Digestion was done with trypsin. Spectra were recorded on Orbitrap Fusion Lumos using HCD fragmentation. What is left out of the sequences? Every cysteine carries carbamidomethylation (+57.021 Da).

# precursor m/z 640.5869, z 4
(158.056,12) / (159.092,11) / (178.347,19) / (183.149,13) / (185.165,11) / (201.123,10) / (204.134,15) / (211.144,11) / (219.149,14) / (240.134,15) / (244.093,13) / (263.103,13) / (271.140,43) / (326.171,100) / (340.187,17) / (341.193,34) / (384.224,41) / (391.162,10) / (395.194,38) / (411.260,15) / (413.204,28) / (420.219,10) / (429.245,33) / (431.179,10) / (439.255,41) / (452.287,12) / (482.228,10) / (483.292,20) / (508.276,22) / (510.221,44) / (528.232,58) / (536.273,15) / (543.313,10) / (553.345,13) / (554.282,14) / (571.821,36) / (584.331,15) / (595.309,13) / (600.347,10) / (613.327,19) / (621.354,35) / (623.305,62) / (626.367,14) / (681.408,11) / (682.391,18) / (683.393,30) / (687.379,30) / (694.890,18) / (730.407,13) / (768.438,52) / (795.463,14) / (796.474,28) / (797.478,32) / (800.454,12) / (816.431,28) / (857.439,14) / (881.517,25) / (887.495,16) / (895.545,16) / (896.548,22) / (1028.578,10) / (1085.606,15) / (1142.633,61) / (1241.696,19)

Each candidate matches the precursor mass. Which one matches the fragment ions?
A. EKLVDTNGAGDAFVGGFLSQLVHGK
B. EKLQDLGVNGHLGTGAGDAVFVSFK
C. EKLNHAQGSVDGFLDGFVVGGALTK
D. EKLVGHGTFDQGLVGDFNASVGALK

A (EKLVDTNGAGDAFVGGFLSQLVHGK). Matched b and y ions by option: 17 for A, 0 for B, 0 for C and 0 for D.

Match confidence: high, 99%
Fragment ions: y(2) 204.134, b(2)-H2O 240.134, AGD internal 244.093, y(3) 341.193, GDAF internal 391.162, b(8)-H2O^2 420.219, b(4)-H2O 452.287, y(10)^2 543.313, y(5) 553.345, y(11)^2 571.821, y(12)^2 621.354, y(6) 681.408, y(13)^2 694.890, y(14)^2 730.407, y(7) 768.438, y(16)^2 816.431, b(8) 857.439, y(8) 881.517, y(9) 1028.578, y(10) 1085.606, y(11) 1142.633, y(12) 1241.696